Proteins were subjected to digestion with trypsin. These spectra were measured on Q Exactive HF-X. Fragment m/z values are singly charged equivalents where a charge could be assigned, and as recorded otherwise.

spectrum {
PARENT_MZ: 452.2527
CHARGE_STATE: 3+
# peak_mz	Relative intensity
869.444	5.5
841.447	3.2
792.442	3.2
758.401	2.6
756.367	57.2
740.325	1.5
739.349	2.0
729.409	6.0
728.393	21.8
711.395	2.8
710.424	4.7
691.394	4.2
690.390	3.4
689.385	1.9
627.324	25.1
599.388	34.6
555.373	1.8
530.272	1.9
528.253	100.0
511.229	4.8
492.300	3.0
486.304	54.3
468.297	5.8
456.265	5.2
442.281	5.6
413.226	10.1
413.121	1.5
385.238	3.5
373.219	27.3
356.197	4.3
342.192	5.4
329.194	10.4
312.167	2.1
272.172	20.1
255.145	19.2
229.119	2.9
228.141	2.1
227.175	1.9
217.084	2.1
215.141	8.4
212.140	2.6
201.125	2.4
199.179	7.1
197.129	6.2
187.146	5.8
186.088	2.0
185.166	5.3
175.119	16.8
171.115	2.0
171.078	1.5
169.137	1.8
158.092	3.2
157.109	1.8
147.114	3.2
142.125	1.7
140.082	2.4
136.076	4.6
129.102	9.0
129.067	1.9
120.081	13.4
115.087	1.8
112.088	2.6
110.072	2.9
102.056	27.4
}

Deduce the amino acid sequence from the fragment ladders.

Precursor m/z 452.2527, charge 3+, neutral mass 1353.736 Da.

Start at 19.018 (water plus a proton) and follow the y series from the C-terminus:
y1 175.119: +156.101 = R
y2 272.172: +97.053 = P
y3 373.219: +101.047 = T
y4 486.304: +113.085 = L/I
y5 599.388: +113.084 = L/I
Remaining mass between the last y ion and MH+: 755.36 = residues not identified by this step

For the b series, read from the N-terminus and start from a proton (1.007):
b ion 342.192: +341.185 = residues not identified by this step
b ion 413.226: +71.034 = A
b ion 528.253: +115.027 = D
b ion 627.324: +99.071 = V
b ion 756.367: +129.043 = E
b ion 869.444: +113.077 = L/I

The steps fix <gap 341.185>ADVELLTPR, where a mass stands for residues that they leave open. Read L as L or I.

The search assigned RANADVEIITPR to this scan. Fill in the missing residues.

341.185 = RAN (calculated 341.181)
Peptide mass: 1353.736 Da (calculated).

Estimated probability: 99%
What each peak is: 102.056: imm. E, 112.088: imm. R-NH3, 157.109: y1-H2O, 158.092: y1-NH3, 175.119: y1, 186.088: int AN, 187.146: int IT-CO, 197.129: int IT-H2O, 199.179: int II-CO, 201.125: int VE-CO, 215.141: int IT, 227.175: int II, 229.119: int VE, 255.145: y2-NH3, 272.172: y2, 342.192: b3, 356.197: y3-NH3, 373.219: y3, 413.226: b4, 468.297: y4-H2O, 486.304: y4, 511.229: b5-NH3, 528.253: b5, 599.388: y5, 627.324: b6, 710.424: y6-H2O, 756.367: b7, 869.444: b8